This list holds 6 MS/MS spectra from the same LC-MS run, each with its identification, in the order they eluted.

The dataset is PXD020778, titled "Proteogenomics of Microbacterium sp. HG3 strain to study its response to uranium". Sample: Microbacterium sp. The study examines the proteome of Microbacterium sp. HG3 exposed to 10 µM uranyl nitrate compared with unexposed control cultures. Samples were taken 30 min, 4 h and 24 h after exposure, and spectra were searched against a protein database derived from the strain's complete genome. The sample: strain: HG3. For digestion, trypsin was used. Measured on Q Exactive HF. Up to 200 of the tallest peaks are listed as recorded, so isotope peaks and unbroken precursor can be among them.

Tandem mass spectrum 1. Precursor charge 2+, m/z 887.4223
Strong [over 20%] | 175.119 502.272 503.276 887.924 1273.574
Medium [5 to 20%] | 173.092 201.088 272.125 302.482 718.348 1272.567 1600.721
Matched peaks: 502.272 (y4), 503.276 (y4 M+1), 175.119 (y1), 1272.567 (b12), 201.088 (b2), 272.125 (b3), 718.348 (y6), 173.092 (a2)
First choice: AEAEADAERITDQAQR
Estimated confidence: 90%

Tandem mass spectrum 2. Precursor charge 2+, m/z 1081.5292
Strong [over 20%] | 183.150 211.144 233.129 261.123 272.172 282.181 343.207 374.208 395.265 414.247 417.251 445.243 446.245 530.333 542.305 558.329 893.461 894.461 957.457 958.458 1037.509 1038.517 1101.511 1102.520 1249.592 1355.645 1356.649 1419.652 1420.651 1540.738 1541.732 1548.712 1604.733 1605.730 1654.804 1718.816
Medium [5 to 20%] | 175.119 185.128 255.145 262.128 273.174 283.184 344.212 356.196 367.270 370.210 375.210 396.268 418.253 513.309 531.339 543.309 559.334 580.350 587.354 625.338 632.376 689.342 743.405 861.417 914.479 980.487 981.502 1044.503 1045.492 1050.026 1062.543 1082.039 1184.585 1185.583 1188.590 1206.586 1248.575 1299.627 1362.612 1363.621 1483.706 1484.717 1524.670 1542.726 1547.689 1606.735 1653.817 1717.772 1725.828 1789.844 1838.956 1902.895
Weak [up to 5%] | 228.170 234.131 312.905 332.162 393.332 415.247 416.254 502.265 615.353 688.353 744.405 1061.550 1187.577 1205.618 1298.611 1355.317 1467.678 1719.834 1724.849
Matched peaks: 282.181 (int PLA), 957.457 (y10), 272.172 (y2), 958.458 (y10 M+1), 445.243 (b4), 893.461 (y10-64), 261.123 (b2), 1101.511 (y12), 530.333 (a5), 1356.649 (y15-64 M+1), 894.461 (y10-64 M+1), 1102.520 (y12 M+1), 233.129 (a2), 1604.733 (y17), 395.265 (int PLAL), 417.251 (a4), 1037.509 (y12-64), 343.207 (y3), 558.329 (b5), 374.208 (b3), 1038.517 (y12-64 M+1), 1419.652 (y15), 446.245 (b4 M+1), 1355.645 (y15-64), 542.305 (y6), 414.247 (y4), 1248.575 (y13), 1653.817 (y18-64), 175.119 (y1), 1185.583 (y13-64 M+1), 1184.585 (y13-64), 273.174 (y2 M+1), 283.184 (int PLA M+1), 1363.621 (y14 M+1), 1044.503 (y11), 356.196 (b3-18), 743.405 (b7), 559.334 (b5 M+1), 980.487 (y11-64), 396.268 (int PLAL M+1), 418.253 (a4 M+1), 531.339 (a5 M+1), 580.350 (int PLALGQ), 1362.612 (y14), 914.479 (b9), 1188.590 (b12-17), 625.338 (y7-64), 255.145 (y2-17), 1547.689 (y16), 262.128 (b2 M+1), 543.309 (y6 M+1), 375.210 (b3 M+1), 587.354 (a6), 344.212 (y3 M+1), 689.342 (y7), 370.210 (int ALGQ), 1483.706 (y16-64), 1724.849 (y19-64), 1187.577 (b12-18), 615.353 (b6), 744.405 (b7 M+1), 234.131 (a2 M+1), 1205.618 (b12), 415.247 (y4 M+1), 1061.550 (b10)
First choice: YPLALGQGNFGSPGNM[+15.9949]GAAAPR
Estimated confidence: 99%

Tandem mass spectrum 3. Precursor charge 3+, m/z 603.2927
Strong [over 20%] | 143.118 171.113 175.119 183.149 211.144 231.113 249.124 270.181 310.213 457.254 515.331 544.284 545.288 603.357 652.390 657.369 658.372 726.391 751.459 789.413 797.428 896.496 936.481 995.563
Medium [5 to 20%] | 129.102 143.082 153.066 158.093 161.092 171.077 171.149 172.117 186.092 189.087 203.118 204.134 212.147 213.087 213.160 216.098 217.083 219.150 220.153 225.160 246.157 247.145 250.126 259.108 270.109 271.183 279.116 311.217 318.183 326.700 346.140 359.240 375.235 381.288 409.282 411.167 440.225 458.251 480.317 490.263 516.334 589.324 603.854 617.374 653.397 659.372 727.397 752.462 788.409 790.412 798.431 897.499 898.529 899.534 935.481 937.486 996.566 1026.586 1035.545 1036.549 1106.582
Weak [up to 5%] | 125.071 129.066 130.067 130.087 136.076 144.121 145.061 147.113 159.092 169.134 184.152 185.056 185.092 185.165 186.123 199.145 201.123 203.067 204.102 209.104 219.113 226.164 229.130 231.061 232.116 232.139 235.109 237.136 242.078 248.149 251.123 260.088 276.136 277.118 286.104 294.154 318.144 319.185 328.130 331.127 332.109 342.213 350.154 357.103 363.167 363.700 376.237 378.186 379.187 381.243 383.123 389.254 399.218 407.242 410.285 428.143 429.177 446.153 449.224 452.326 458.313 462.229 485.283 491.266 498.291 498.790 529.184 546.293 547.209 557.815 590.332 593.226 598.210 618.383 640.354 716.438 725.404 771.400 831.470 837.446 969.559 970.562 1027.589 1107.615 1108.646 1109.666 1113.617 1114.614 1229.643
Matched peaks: 249.124 (a2), 652.390 (y6), 515.331 (y5), 175.119 (y1), 751.459 (y7), 653.397 (y6 M+1), 898.529 (y8), 259.108 (b2-18), 899.534 (y8 M+1), 359.240 (y3), 516.334 (y5 M+1), 752.462 (y7 M+1), 1026.586 (y10), 346.140 (b3-18), 250.126 (a2 M+1), 158.093 (y1-17), 326.700 (y6^2), 216.098 (int SGA), 246.157 (y2), 318.183 (y6-17^2), 1027.589 (y10 M+1), 277.118 (b2), 331.127 (int DSGA), 458.313 (y4), 407.242 (int HGVL), 969.559 (y9), 1113.617 (y11), 1114.614 (y11 M+1), 276.136 (int GAF), 242.078 (int DSG-18), 260.088 (int DSG), 363.167 (int SGAF), 294.154 (int VHG), 485.283 (y9^2), 332.109 (int TDD), 342.213 (y3-17), 229.130 (y2-17)
First choice: EFSTDDSGAFVHGVLAR
Estimated confidence: 99%
Apparently also in the isolation window: VAVFMLSPQGR, 2+, precursor 602.83. Ions: 171.113 (b2), 232.139 (y2), 270.181 (b3), 457.254 (y4), 544.284 (y5), 657.369 (y6), 788.409 (y7), 935.481 (y8)

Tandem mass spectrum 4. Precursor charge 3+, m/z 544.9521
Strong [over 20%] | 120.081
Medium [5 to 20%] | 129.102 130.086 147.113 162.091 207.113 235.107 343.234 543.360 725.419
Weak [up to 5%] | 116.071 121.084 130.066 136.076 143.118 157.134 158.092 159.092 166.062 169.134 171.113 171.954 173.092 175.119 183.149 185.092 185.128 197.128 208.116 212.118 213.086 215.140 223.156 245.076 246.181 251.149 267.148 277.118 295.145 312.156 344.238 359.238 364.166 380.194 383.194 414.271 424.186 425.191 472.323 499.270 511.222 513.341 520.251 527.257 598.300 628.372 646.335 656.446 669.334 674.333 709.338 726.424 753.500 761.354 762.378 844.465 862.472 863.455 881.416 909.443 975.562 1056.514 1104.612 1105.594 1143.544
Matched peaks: 120.081 (immonium F), 207.113 (a2), 725.419 (y7), 147.113 (y1), 343.234 (y3), 235.107 (b2), 130.086 (y1-17), 129.102 (y1-18), 267.148 (int FF-28), 862.472 (y8), 277.118 (int FE), 295.145 (int FF), 213.086 (int PD), 121.084 (immonium F M+1), 197.128 (int PV), 513.341 (y5), 169.134 (int PV-28), 251.149 (int LH), 1104.612 (y10), 143.118 (int VA-28), 383.194 (int PDVA), 424.186 (int FFE), 726.424 (y7 M+1), 344.238 (y3 M+1), 844.465 (y8-18), 414.271 (y4), 208.116 (a2 M+1), 511.222 (int SFFE), 223.156 (int LH-28), 975.562 (y9), 246.181 (y2), 312.156 (int PDV), 628.372 (y6), 364.166 (b3-18), 380.194 (int ELH), 527.257 (int FELH), 185.092 (int PD-28), 171.113 (int VA), 425.191 (int FFE M+1)
First choice: FSFFELHPDVAPVK
Estimated confidence: 99%
Apparently also in the isolation window: VVHDFAPDPLALALR, 3+, precursor 545.31. Ions: 175.119 (y1), 359.238 (y3), 472.323 (y4), 543.360 (y5), 598.300 (b5), 656.446 (y6), 669.334 (b6), 753.500 (y7), 881.416 (b8)

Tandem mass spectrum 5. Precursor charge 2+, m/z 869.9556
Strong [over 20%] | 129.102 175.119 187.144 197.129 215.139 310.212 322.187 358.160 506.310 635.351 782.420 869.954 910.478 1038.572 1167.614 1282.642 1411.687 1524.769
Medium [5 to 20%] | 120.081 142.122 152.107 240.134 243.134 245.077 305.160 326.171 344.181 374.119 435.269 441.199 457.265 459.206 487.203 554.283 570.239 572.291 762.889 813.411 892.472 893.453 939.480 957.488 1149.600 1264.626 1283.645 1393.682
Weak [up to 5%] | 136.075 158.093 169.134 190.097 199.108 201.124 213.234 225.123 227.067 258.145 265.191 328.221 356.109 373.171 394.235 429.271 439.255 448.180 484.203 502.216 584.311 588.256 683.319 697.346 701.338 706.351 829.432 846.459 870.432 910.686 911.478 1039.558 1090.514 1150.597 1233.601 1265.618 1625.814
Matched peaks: 910.478 (y7), 1282.642 (y10), 1411.687 (y11), 215.139 (b2), 782.420 (y6), 1038.572 (y8), 187.144 (a2), 1167.614 (y9), 175.119 (y1), 310.212 (b3-18), 506.310 (y4), 869.954 (parent^2), 1524.769 (y12), 635.351 (y5), 358.160 (int IED), 197.129 (b2-18), 322.187 (y2), 243.134 (int IE), 435.269 (y3), 240.134 (int EK-18), 893.453 (y7-17), 1393.682 (y11-18), 459.206 (int TIED), 344.181 (int TIE), 892.472 (y7-18), 305.160 (y2-17), 572.291 (b5), 957.488 (b8), 245.077 (int ED), 762.889 (y12^2), 120.081 (immonium F), 939.480 (b8-18), 1283.645 (y10 M+1), 813.411 (y13^2), 457.265 (b4), 487.203 (int IEDE), 554.283 (b5-18), 1149.600 (y9-18), 1264.626 (y10-18), 374.119 (int EDE), 326.171 (int TIE-18), 706.351 (y11^2), 701.338 (b6), 911.478 (y7 M+1), 1150.597 (y9-18 M+1), 158.093 (y1-17), 429.271 (a4), 683.319 (b6-18), 258.145 (int EK), 1625.814 (y13), 1265.618 (y10-18 M+1), 373.171 (int DEK), 1233.601 (b10), 439.255 (b4-18), 227.067 (int ED-18), 502.216 (int EDEK), 328.221 (b3), 697.346 (y11-18^2), 829.432 (b7), 356.109 (int EDE-18), 584.311 (y9^2), 225.123 (int IE-18)
First choice: LTIEDEKQFEALFR
Estimated confidence: 99%

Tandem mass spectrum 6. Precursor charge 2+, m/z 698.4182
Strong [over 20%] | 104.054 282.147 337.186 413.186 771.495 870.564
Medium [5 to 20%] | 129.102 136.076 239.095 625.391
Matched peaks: 771.495 (y7), 413.186 (b4), 282.147 (b3), 870.564 (y8), 104.054 (immonium M), 129.102 (y1-18), 625.391 (int PTTLLV)
First choice: [-17.0265]-QVAMLVPTTLLVK
Estimated confidence: 90%